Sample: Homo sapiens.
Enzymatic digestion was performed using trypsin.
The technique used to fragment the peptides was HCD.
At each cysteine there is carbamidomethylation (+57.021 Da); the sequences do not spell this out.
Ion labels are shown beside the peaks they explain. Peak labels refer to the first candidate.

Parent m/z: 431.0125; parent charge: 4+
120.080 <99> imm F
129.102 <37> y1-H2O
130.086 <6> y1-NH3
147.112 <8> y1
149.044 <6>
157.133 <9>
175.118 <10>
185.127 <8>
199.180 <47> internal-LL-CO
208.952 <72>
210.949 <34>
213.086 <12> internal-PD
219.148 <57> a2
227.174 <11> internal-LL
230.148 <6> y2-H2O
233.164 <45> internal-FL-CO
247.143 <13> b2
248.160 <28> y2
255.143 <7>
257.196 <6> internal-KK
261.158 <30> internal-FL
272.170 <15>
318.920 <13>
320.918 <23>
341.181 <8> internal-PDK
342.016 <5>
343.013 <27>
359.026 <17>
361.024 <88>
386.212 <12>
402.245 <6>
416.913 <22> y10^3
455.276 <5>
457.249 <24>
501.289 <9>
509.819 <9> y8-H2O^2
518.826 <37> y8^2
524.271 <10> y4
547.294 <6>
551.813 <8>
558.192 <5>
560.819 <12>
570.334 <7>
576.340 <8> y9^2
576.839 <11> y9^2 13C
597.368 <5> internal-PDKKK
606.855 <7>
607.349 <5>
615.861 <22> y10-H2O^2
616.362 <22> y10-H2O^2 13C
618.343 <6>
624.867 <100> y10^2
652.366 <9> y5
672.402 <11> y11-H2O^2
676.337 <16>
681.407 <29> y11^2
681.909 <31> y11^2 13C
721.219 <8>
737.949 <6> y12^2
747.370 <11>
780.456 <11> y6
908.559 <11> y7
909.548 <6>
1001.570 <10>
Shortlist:
1. VFLLPDKKKKFETK (high)
Formula: C83H137N19O20
Calculated mass: 1720.0287 Da
Matched intensity: 61%
Backbone bonds with an ion: 11 of 13
Protein match: Synaptotagmin-1 (SYT1, P21579)
Location: 184-197
Neutral mass: 1720.021 Da
Residues whose order the peaks leave open: V1-F2, F11-E12